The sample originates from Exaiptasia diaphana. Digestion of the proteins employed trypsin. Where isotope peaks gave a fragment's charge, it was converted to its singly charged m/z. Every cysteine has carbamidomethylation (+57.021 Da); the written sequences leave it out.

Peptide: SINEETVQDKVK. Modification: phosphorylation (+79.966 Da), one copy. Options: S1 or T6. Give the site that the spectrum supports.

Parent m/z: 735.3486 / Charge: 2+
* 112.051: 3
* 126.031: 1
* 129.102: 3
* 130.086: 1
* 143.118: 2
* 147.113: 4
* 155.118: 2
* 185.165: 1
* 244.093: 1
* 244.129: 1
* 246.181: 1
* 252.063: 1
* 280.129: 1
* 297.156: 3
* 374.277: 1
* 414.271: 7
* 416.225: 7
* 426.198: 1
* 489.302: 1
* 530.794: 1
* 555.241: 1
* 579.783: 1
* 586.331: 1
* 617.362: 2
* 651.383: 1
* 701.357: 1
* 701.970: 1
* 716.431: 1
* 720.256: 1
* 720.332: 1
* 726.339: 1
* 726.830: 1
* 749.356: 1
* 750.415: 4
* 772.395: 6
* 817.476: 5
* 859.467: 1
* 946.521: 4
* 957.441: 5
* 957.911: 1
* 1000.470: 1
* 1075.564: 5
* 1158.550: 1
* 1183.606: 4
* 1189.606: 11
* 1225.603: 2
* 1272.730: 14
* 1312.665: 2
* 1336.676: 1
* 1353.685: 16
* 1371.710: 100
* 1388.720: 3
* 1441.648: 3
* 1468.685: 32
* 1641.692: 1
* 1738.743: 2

The site of modification is S1; the peptide is S[+79.9663]INEETVQDKVK. Putting the modification on S1 matches y7 at 817.476, y9 at 1075.564 and y10 at 1189.606; putting it on T6 does not.

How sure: 99%
Peak assignments:
129.102,y1-H2O
130.086,y1-NH3
147.113,y1
246.181,y2
297.156,b3-H3PO4
374.277,y3
426.198,b4-H3PO4
489.302,y4
555.241,b5-H3PO4
617.362,y5
716.431,y6
726.339,parent-H2O^2
726.830,parent-NH3^2
817.476,y7
946.521,y8
1075.564,y9
1189.606,y10
1225.603,b11-H3PO4